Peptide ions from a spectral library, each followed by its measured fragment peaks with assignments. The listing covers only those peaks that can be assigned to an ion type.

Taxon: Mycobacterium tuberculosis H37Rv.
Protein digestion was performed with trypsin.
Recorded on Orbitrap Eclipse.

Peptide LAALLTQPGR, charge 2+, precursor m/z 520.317
157.13 : 100% (a2)
671.38 : 37% (y6)
558.30 : 35% (y5)
185.13 : 33% (b2)
256.17 : 23% (b3)
175.12 : 19% (y1)
784.47 : 16% (y7)
329.19 : 15% (y3)
855.51 : 13% (y8)
457.25 : 8% (y4)
312.17 : 5% (y3-NH3)
369.25 : 5% (b4)
158.09 : 4% (y1-NH3)
Estimated confidence: 0.99

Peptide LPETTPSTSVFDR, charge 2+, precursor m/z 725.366
908.45 : 100% (y8)
1110.54 : 32% (y10)
668.83 : 26% (y12^2)
1239.59 : 22% (y11)
1009.50 : 22% (y9)
659.82 : 13% (y12-H2O^2)
175.12 : 12% (y1)
227.10 : 12% (int. PE)
211.14 : 10% (b2)
328.15 : 9% (int. PET)
183.15 : 8% (a2)
340.19 : 8% (b3)
524.27 : 8% (b5-H2O)
310.14 : 8% (int. PET-H2O)
199.11 : 7% (int. TP)
429.20 : 7% (int. PETT)
454.73 : 7% (y8^2)
542.28 : 5% (b5)
441.23 : 5% (b4)
423.23 : 4% (b4-H2O)
514.29 : 3% (a5)
623.32 : 3% (y5)
716.36 : 3% (p-H2O^2)
120.08 : 2% (imm F)
322.18 : 2% (b3-H2O)
Estimated confidence: 0.99

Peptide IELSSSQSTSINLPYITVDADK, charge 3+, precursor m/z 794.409
1021.52 : 100% (y9)
243.13 : 22% (b2)
761.40 : 21% (y7)
511.26 : 20% (y9^2)
648.32 : 19% (y6)
924.47 : 15% (y8)
1248.64 : 14% (y11)
215.14 : 12% (a2)
448.21 : 12% (y4)
136.08 : 11% (imm Y)
233.13 : 8% (int. PY-CO)
1134.59 : 8% (y10)
261.12 : 7% (int. PY)
1002.48 : 7% (b10-H2O)
201.12 : 7% (int. LS)
216.10 : 7% (int. SQ)
689.35 : 6% (int. PYITVD)
200.14 : 6% (int. IN-CO)
129.10 : 6% (y1-H2O)
574.32 : 6% (int. PYITV)
745.37 : 6% (b7)
333.18 : 6% (y3)
547.27 : 6% (y5)
147.11 : 6% (y1)
228.13 : 6% (int. IN)
832.40 : 5% (b8)
1247.62 : 5% (b12)
1003.50 : 5% (y9-H2O)
475.26 : 5% (int. PYIT)
374.21 : 5% (int. LPY)
173.13 : 4% (int. LS-CO)
315.17 : 4% (y3-H2O)
727.36 : 4% (b7-H2O)
1115.56 : 4% (b11-H2O)
915.44 : 4% (b9-H2O)
130.09 : 3% (y1-NH3)
356.22 : 3% (b3)
616.32 : 3% (y11-NH3^2)
1361.74 : 3% (y12)
443.25 : 3% (b4)
183.11 : 3% (int. LS-H2O)
Estimated confidence: 0.98

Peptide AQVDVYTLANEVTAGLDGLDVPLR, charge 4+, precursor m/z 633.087
599.35 : 100% (y5)
385.26 : 62% (y3)
484.33 : 59% (y4)
769.46 : 33% (y7)
884.48 : 29% (y8)
200.10 : 26% (b2)
1054.60 : 16% (y10)
1226.68 : 14% (y12)
136.08 : 14% (imm Y)
183.08 : 14% (b2-NH3)
513.27 : 14% (b5)
414.20 : 14% (b4)
175.12 : 12% (y1)
143.12 : 12% (int. GL-CO)
244.09 : 12% (int. NE)
368.23 : 11% (y3-NH3)
286.14 : 10% (int. GLD)
343.16 : 9% (int. QVD)
759.38 : 9% (b7-H2O)
676.34 : 8% (b6)
299.17 : 8% (b3)
1125.63 : 7% (y11)
187.11 : 7% (int. VD-CO)
777.39 : 7% (b7)
315.13 : 7% (int. ANE)
230.11 : 6% (int. TAG)
712.43 : 6% (y6)
226.08 : 6% (int. NE-H2O)
215.10 : 5% (int. VD)
1204.58 : 5% (b11)
890.46 : 5% (b8)
997.59 : 5% (y9)
397.17 : 5% (b4-NH3)
357.18 : 5% (int. AGLD)
173.09 : 5% (int. TA)
197.13 : 4% (int. VP)
193.13 : 4% (y3^2)
1036.59 : 4% (y10-H2O)
215.14 : 4% (int. TL)
186.09 : 4% (int. AN)
171.11 : 4% (int. GL)
155.08 : 4% (int. TA-H2O)
288.20 : 3% (y2)
Estimated confidence: 0.99